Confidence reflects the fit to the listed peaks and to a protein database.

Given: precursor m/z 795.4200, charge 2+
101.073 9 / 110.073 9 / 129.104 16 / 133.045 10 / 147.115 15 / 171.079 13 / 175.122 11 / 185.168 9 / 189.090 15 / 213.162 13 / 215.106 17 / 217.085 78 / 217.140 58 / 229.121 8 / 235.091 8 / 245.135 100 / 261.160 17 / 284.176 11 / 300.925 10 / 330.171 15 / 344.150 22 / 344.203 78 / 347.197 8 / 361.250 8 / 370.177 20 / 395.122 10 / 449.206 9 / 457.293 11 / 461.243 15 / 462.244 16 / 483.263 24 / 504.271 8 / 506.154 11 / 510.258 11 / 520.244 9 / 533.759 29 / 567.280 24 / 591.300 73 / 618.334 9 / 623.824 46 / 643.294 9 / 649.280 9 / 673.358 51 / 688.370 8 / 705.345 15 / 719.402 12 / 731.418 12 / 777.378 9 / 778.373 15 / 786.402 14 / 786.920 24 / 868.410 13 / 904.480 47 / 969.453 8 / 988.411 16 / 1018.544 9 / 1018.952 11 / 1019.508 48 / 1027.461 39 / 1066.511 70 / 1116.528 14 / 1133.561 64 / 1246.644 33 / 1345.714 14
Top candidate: VDELDSSIINKDNK
Match probability: 0.99
Could also be: none
PTMs: none; Formula: C66H112N18O27; Mass error: +19.5 ppm; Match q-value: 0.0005; Species: Brochothrix thermosphacta
Fragment matches:
101.073 9 (unassigned) / 110.073 9 (unassigned) / 129.104 16 (y1-H2O) / 133.045 10 (unassigned) / 147.115 15 (y1) / 171.079 13 (unassigned) / 175.122 11 (unassigned) / 185.168 9 (unassigned) / 189.090 15 (unassigned) / 213.162 13 (unassigned) / 215.106 17 (b2) / 217.085 78 (unassigned) / 217.140 58 (unassigned) / 229.121 8 (unassigned) / 235.091 8 (unassigned) / 245.135 100 (unassigned) / 261.160 17 (y2) / 284.176 11 (unassigned) / 300.925 10 (unassigned) / 330.171 15 (unassigned) / 344.150 22 (b3) / 344.203 78 (unassigned) / 347.197 8 (unassigned) / 361.250 8 (unassigned) / 370.177 20 (unassigned) / 395.122 10 (unassigned) / 449.206 9 (unassigned) / 457.293 11 (unassigned) / 461.243 15 (unassigned) / 462.244 16 (unassigned) / 483.263 24 (unassigned) / 504.271 8 (y4) / 506.154 11 (unassigned) / 510.258 11 (unassigned) / 520.244 9 (unassigned) / 533.759 29 (unassigned) / 567.280 24 (unassigned) / 591.300 73 (unassigned) / 618.334 9 (y5) / 623.824 46 (y11^2) / 643.294 9 (unassigned) / 649.280 9 (unassigned) / 673.358 51 (unassigned) / 688.370 8 (y12^2) / 705.345 15 (unassigned) / 719.402 12 (unassigned) / 731.418 12 (y6) / 777.378 9 (unassigned) / 778.373 15 (unassigned) / 786.402 14 (parent-H2O^2) / 786.920 24 (unassigned) / 868.410 13 (unassigned) / 904.480 47 (unassigned) / 969.453 8 (unassigned) / 988.411 16 (unassigned) / 1018.544 9 (y9) / 1018.952 11 (unassigned) / 1019.508 48 (unassigned) / 1027.461 39 (unassigned) / 1066.511 70 (unassigned) / 1116.528 14 (unassigned) / 1133.561 64 (y10) / 1246.644 33 (y11) / 1345.714 14 (unassigned)
Probable co-eluting peptide: TDLPGSQIC[Carbamidomethyl]C[Carbamidomethyl]GQPTYNSGYHK (3+), giving 217.085: b2, 284.176: y2, 330.171: b3, 591.300: y5, 705.345: y6, 868.410: y7, 969.453: y8, 1066.511: y9

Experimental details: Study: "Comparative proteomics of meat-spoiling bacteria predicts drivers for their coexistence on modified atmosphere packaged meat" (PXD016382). The sample: material: bacterial cells; medium: meat simulation medium; time: exponential growth phase. The protease here was trypsin. Fragmentation by HCD; spectra measured on Q Exactive HF-X.